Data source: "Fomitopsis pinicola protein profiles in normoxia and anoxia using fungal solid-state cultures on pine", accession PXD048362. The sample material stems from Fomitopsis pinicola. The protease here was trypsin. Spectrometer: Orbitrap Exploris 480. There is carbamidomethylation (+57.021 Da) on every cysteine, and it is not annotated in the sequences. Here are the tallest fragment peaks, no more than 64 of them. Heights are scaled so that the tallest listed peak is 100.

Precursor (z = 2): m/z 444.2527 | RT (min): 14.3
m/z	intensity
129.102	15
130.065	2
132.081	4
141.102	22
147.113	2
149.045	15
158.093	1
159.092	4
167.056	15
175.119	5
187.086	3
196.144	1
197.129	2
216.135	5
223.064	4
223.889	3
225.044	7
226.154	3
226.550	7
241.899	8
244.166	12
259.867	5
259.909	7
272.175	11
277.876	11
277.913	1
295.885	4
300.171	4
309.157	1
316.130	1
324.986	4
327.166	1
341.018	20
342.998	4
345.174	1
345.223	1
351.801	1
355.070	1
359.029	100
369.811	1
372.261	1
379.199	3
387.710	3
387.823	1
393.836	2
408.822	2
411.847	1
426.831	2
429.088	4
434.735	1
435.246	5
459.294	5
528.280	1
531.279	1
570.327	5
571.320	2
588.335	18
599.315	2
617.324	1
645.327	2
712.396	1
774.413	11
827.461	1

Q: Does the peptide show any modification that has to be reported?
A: No.

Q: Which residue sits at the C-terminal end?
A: K = lysine.

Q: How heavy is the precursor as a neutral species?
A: 886.491 Da, which is the difference m/z − 1.00728 multiplied by 2.

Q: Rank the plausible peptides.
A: {"LWESKPK": "near certain, 99%"}

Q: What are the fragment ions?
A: 129.102: y1-H2O+, 147.113: y1+, 159.092: immonium W, 226.154: y2-H2O+, 244.166: y2+, 272.175: a2+, 300.171: b2+, 327.166: internal ESK-H2O, 345.174: internal ESK, 372.261: y3+, 379.199: y6-NH3++, 387.710: y6++, 435.246: precursor-H2O++, 459.294: y4+, 570.327: y5-H2O+, 588.335: y5+, 774.413: y6+